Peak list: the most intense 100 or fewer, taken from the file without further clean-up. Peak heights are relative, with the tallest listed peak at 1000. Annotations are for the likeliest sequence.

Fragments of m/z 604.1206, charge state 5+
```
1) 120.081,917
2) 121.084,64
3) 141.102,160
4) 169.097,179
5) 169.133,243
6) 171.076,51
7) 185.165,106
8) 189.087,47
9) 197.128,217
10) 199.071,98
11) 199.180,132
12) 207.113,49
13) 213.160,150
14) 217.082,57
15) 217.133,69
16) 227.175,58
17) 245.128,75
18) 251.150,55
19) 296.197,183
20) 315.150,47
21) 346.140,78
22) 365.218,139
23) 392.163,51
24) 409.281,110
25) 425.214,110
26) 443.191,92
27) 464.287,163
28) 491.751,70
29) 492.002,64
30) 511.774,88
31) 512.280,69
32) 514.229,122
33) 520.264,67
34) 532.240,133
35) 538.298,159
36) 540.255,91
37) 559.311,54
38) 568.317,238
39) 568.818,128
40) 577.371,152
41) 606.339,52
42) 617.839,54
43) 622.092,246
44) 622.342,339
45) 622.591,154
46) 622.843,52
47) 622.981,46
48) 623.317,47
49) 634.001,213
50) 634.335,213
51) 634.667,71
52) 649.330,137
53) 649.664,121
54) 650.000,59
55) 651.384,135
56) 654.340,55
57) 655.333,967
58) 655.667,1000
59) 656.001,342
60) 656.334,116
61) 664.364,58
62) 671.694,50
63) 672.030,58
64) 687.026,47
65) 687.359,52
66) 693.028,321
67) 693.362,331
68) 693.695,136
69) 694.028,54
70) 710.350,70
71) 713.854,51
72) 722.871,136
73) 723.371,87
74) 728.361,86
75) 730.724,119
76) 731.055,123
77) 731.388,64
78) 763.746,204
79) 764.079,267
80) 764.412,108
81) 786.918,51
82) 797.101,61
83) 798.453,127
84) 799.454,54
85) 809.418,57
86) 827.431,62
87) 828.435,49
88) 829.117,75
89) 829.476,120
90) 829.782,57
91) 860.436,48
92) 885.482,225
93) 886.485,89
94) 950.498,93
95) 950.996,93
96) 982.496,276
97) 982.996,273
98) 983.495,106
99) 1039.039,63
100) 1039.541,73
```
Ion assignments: 120.08 is Imm-F, 121.08 is Imm-F isotope, 141.10 is internal PA-CO, 169.10 is internal PA, 169.13 is internal PV-CO, 185.17 is internal VI-CO, 189.09 is a2, 197.13 is internal PV, 199.07 is b2-H2O, 199.18 is internal IL-CO, 213.16 is internal VI, 217.08 is b2, 217.13 is internal FP-CO, 227.18 is internal IL, 245.13 is internal FP, 251.15 is internal LH, 296.20 is internal PVV, 346.14 is b3-H2O, 365.22 is internal PAPV, 392.16 is internal PFM[+15.9949], 409.28 is internal PVVI, 425.21 is y3, 443.19 is b4-H2O, 464.29 is internal PAPVV, 511.77 is y8++, 512.28 is y8++ isotope, 514.23 is b5-H2O, 532.24 is b5, 538.30 is y4, 559.31 is y9-H2O++, 568.32 is y9++, 568.82 is y9++ isotope, 577.37 is internal PAPVVI, 622.98 is y15+++, 623.32 is y15+++ isotope, 651.38 is y5, 654.34 is y11++, 655.33 is y16+++, 655.67 is y16+++ isotope, 656.00 is y16+++ 2nd isotope, 656.33 is y16+++ 3rd isotope, 693.03 is y17+++, 693.36 is y17+++ isotope, 693.70 is y17+++ 2nd isotope, 694.03 is y17+++ 3rd isotope, 710.35 is b7-H2O, 722.87 is y12++, 723.37 is y12++ isotope, 728.36 is b7, 730.72 is y18+++, 731.06 is y18+++ isotope, 731.39 is y18+++ 2nd isotope, 763.75 is y19+++, 764.08 is y19+++ isotope, 764.41 is y19+++ 2nd isotope, 798.45 is y6, 799.45 is y6 isotope, 809.42 is b8-H2O, 827.43 is b8, 828.44 is y14-CH4SO++, 829.12 is y21+++, 860.44 is y14++, 885.48 is y7, 886.49 is y7 isotope, 950.50 is y16-CH4SO++, 951.00 is y16-CH4SO++ isotope, 982.50 is y16++, 983.00 is y16++ isotope, 983.50 is y16++ 2nd isotope, 1039.04 is y17++, 1039.54 is y17++ isotope
Proposed peptide: ESFPAPVVILPFM[+15.9949]KHGDLHSFLLYSR
Reliability: 99%
Not ruled out: none close
Modified residues: oxidation on M13; Chemical formula: C143H214N34O36S; Theoretical neutral mass: 3015.5681 Da; Error: -0.5 ppm; Protein: Tyrosine-protein kinase receptor UFO (AXL, P30530); Position in protein: 611-636; Species: Homo sapiens; Observed mass: 3015.567 Da; Order not fixed by the main ion series: E1-S2, F3-A5, P6-V7, M13-K14, G16-D17, Y24-R26

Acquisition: The sample derives from Homo sapiens. Sample details: material: cultured breast cancer cells. Protease used: trypsin. Fragmentation used: HCD.